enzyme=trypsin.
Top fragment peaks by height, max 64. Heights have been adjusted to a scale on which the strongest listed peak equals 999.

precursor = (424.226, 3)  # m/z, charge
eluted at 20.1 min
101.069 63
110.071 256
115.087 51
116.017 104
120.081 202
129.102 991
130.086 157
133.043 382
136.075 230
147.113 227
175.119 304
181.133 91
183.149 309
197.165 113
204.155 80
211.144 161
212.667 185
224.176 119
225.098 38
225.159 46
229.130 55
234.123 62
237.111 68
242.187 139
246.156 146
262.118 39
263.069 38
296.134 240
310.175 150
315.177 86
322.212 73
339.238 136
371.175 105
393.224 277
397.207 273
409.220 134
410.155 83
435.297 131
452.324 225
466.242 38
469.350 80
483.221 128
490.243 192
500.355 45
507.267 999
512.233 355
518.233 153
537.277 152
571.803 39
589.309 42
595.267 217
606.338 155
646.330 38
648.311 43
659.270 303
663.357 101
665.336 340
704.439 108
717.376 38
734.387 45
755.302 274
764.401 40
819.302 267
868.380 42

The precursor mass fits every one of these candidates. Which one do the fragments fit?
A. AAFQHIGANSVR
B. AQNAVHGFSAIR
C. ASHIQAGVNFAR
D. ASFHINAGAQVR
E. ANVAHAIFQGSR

Answer: C
b and y ions matched: 1 for A, 1 for B, 12 for C, 1 for D and 1 for E.

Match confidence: very strong, 99%
What each peak is:
101.069 → imm Q
110.071 → imm H
120.081 → imm F
175.119 → y1
229.130 → y2-NH3
246.156 → y2
296.134 → b3
393.224 → y3
409.220 → b4
466.242 → int SHIQ
490.243 → y4-NH3
507.267 → y4
537.277 → b5
589.309 → y5-NH3
606.338 → y5
646.330 → y6-NH3
648.311 → b7-NH3
663.357 → y6
665.336 → b7
734.387 → y7
764.401 → b8
Apparently also in the isolation window: KLPIC(cam)M(ox)DSYK [z=3] - y1 147.113, b2 242.187, y2 310.175, b3 339.238, y3 397.207, b4 452.324, y4 512.233, y5 659.270, y6 819.302